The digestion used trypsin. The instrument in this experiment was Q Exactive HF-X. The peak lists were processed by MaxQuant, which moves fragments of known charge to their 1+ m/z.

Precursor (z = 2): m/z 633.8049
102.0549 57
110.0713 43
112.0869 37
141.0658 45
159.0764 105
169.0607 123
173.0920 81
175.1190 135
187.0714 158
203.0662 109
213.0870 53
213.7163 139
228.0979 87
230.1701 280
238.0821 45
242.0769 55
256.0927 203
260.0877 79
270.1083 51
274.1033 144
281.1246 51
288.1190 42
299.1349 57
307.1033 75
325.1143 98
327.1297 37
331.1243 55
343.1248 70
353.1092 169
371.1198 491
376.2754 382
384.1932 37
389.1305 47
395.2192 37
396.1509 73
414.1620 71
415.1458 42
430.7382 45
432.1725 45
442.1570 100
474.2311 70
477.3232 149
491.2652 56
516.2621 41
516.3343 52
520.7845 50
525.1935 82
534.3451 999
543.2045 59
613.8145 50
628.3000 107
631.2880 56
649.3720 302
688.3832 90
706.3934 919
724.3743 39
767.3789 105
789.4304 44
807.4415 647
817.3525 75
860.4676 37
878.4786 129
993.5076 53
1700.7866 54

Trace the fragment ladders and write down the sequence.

Given a precursor m/z of 633.8049 and a charge of 2+, the neutral mass equals 1265.595 Da.

y series, C-terminal residue first, counted from water plus a proton (19.018):
y1 376.2754: +357.2576 = K(+229.16)
y2 477.3232: +101.0478 = T
y3 534.3451: +57.0219 = G
y4 649.3720: +115.0269 = D
y5 706.3934: +57.0214 = G
y6 807.4415: +101.0481 = T
y7 878.4786: +71.0371 = A
y8 993.5076: +115.0290 = D
Beyond the last y ion, up to the whole peptide (MH+): 273.09 = a gap that fits C(+57.02) + L/I, or S + W (order open)

The b-ion series, read from the N-terminus, with a start of 1.007 (one proton):
b(n) 187.0714: +186.0641 = a gap that fits W, or A + D, or E + G (order open)
b(n) 274.1033: +87.0319 = S
b(n) 389.1305: +115.0272 = D

Together the steps give [gap 186.0641]SDATGDGTK(+229.16), with each open stretch written as its mass.

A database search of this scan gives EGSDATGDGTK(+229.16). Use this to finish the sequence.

The gap of 186.0641 is EG, calculated 186.064.
The whole peptide comes to 1265.594 Da, against 1265.595 measured.

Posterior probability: 99%
Peak labels: a1 at 102.0549 | a2 at 159.0764 | b2-H2O at 169.0607 | internal-AT at 173.0920 | b2 at 187.0714 | internal-SD at 203.0662 | intact tag at 230.1701 | internal-GSD-H2O at 242.0769 | b3-H2O at 256.0927 | internal-GSD at 260.0877 | internal-DAT-H2O at 270.1083 | b3 at 274.1033 | internal-DAT at 288.1190 | internal-GSDA at 331.1243 | b4-H2O at 371.1198 | y1 at 376.2754 | b4 at 389.1305 | y6-H2O^2+ at 395.2192 | y7-H2O^2+ at 430.7382 | b5-H2O at 442.1570 | y2 at 477.3232 | y3-H2O at 516.3343 | y3 at 534.3451 | b6-H2O at 543.2045 | y4 at 649.3720 | y5-H2O at 688.3832 | y5 at 706.3934 | y6-H2O at 789.4304 | y6 at 807.4415 | y7-H2O at 860.4676 | y7 at 878.4786 | y8 at 993.5076